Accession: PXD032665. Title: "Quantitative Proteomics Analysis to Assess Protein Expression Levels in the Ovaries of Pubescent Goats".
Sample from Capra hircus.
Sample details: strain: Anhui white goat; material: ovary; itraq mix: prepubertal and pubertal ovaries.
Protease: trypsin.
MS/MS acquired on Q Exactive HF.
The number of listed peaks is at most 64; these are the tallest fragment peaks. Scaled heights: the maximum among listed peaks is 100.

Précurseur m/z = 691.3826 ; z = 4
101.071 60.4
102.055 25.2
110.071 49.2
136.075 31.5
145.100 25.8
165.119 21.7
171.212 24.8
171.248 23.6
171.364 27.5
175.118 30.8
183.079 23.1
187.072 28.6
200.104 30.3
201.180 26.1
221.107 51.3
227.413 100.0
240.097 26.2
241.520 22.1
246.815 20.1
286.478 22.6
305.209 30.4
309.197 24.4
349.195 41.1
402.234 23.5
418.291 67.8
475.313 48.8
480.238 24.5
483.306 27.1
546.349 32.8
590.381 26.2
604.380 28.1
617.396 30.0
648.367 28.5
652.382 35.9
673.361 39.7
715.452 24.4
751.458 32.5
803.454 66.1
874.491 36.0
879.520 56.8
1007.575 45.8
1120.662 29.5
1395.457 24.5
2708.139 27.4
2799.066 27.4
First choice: (itraq8)-LGAAGEAQQAALEQLQGAVGLLHGR (secure, 99%)
Chemical formula: C112[13C]7H200N37[15N]O37
Error: -4.7 ppm
Backbone bonds with an ion: 12 of 24
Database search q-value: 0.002
Fragment annotation: 101.071 -> immonium Q; 102.055 -> immonium E; 110.071 -> immonium H; 175.118 -> y1; 200.104 -> internal-GAA; 418.291 -> b1; 475.313 -> b2; 546.349 -> b3; 617.396 -> b4; 652.382 -> y6; 751.458 -> y7; 803.454 -> b6; 874.491 -> b7; 879.520 -> y9; 1007.575 -> y10; 1120.662 -> y11